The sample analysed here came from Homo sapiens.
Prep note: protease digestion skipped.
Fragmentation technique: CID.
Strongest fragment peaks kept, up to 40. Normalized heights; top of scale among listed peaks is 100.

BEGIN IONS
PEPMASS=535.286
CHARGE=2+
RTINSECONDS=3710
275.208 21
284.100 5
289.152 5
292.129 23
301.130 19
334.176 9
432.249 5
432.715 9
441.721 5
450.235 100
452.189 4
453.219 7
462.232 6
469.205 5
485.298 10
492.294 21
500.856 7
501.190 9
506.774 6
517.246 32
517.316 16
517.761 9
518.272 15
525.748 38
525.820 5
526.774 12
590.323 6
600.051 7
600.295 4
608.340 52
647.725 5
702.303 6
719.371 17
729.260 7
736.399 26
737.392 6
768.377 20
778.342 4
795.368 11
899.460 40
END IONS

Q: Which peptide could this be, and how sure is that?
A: GIYQGFEKK
Match confidence: 0.99
Could also be: none in contention

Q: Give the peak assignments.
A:
y7^2: 450.235
y5: 608.340
y7: 899.460
y6: 736.399
internal YQ: 292.129
y2: 275.208
y6-NH3: 719.371
precursor-NH3^2: 526.774
b7: 795.368
b3: 334.176
b4: 462.232
y8^2: 506.774
y7-NH3^2: 441.721
b7-NH3: 778.342